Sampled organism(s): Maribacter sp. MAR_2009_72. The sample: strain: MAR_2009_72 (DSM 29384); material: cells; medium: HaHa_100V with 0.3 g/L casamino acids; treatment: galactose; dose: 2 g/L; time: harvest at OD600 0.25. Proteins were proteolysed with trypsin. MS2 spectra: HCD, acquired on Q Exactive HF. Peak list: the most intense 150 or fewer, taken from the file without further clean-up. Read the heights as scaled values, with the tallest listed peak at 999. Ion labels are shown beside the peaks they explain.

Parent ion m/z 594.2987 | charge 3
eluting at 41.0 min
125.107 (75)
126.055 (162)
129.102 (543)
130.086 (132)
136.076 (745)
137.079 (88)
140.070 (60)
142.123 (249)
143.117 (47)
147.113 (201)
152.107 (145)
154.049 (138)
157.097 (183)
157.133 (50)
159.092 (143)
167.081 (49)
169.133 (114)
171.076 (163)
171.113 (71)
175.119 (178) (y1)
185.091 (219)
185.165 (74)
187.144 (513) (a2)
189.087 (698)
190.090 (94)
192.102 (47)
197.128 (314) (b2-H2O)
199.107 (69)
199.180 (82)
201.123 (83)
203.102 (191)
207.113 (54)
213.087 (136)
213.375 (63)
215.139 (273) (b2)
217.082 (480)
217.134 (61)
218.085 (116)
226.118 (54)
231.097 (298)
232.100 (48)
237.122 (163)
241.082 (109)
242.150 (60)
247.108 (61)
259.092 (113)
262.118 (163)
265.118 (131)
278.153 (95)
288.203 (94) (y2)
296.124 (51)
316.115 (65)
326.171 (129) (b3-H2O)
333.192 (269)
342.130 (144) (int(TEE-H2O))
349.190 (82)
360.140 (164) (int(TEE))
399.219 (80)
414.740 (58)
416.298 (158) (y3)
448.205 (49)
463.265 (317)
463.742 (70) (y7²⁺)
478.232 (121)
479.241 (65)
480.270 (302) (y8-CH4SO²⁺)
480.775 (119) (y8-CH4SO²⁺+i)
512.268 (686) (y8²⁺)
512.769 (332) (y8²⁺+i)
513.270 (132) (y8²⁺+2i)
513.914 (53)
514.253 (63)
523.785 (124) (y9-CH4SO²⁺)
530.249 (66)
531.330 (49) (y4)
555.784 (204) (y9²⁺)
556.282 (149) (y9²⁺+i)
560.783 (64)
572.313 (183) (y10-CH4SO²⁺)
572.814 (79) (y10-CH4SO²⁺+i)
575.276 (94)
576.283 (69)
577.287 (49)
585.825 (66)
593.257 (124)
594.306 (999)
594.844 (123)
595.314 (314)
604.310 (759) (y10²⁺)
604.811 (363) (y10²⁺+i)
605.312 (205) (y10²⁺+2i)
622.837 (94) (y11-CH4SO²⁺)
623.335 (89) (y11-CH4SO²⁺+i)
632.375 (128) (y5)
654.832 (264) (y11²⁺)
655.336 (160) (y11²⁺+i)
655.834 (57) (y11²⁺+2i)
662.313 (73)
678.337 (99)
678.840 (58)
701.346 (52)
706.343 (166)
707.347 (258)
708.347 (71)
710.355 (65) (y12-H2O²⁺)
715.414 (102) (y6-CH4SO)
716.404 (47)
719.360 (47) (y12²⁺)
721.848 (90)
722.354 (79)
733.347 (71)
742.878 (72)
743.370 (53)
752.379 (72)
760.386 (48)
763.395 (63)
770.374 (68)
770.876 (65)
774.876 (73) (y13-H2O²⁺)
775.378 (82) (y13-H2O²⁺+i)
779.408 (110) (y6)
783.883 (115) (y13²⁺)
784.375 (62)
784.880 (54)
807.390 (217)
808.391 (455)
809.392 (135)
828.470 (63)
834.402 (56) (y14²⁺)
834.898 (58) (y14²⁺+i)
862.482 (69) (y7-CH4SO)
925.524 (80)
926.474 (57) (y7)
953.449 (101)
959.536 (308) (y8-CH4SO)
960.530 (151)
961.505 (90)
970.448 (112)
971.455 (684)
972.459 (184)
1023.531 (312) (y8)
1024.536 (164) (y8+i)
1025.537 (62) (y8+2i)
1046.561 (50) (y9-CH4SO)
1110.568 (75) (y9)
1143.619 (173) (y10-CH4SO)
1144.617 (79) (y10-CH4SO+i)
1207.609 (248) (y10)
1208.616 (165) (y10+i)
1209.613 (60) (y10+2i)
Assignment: LTEETPSPFM[+15.9949]TDKLR
Certainty: 0.99
Intensity explained: 39%
Bonds covered: 14 of 14
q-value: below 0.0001
Residues the ladder does not order: none
Apparently also in the isolation window: SEYTLDEAMK, charge 2, m/z 593.77; its peaks: y1 147.113, b2 217.082, y2 278.153, y3 349.190, y4 478.232, y5 593.257, y6 706.343, y7 807.390